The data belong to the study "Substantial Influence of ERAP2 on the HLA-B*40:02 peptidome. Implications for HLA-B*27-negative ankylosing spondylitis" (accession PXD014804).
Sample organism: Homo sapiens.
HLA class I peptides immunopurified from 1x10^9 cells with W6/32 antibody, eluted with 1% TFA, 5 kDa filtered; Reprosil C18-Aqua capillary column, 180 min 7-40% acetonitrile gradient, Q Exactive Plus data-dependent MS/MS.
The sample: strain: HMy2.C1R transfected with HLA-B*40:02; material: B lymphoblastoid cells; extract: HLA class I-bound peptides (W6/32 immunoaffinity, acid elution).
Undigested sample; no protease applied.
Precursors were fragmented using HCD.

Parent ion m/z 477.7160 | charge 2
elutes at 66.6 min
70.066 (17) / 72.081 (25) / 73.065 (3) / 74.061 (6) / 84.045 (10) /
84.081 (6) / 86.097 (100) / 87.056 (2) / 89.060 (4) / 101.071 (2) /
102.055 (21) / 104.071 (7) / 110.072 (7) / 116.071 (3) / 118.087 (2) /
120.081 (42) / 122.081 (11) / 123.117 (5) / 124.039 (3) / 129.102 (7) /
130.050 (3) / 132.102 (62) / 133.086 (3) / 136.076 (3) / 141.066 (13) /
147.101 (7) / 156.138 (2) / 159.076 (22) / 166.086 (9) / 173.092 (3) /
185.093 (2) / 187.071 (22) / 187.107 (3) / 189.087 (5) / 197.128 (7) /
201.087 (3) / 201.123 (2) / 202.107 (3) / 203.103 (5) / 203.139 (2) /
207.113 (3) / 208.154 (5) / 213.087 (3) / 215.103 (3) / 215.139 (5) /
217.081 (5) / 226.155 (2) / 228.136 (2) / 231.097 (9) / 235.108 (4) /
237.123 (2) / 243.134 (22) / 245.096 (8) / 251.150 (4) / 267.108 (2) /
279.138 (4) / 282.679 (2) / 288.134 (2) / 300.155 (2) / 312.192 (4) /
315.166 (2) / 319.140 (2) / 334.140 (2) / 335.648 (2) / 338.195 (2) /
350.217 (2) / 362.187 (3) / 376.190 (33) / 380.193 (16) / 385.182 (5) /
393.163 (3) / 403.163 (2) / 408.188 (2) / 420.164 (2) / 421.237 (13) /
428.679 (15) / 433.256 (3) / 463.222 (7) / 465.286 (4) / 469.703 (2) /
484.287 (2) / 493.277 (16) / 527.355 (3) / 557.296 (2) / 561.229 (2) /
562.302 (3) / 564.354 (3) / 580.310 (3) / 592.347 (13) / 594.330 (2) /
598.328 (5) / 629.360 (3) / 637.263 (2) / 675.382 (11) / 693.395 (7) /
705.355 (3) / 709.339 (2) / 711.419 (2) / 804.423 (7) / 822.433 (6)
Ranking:
* GEFSASPM(ox)L [99%]
Mods: oxidation on M8; Molecular formula: C41H63N9O15S; Monoisotopic mass: 953.4164 Da; Precursor error: +1.1 ppm; Backbone bonds with an ion: 6 of 8; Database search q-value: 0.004; Taxon: Homo sapiens; Neutral mass: 953.417 Da; Residues the ladder does not order: G1-E2, S4-A5
What each peak is: y1 at 132.102 | y2 at 279.138 | y3 at 376.190 | y4 at 463.222 | b2 at 187.071 | b3 at 334.140 | y2-CH4SO at 215.139 | y3-CH4SO at 312.192 | y6-CH4SO at 557.296 | b4-H2O at 403.163 | b6-H2O at 561.229 | a2 at 159.076 | int(SP) at 185.093 | int(FS-CO) at 207.113 | int(FS) at 235.108 | int(PM(ox)) at 245.096 | immonium P at 70.066 | immonium E-H2O at 84.045 | immonium L/I at 86.097 | immonium E at 102.055 | immonium F at 120.081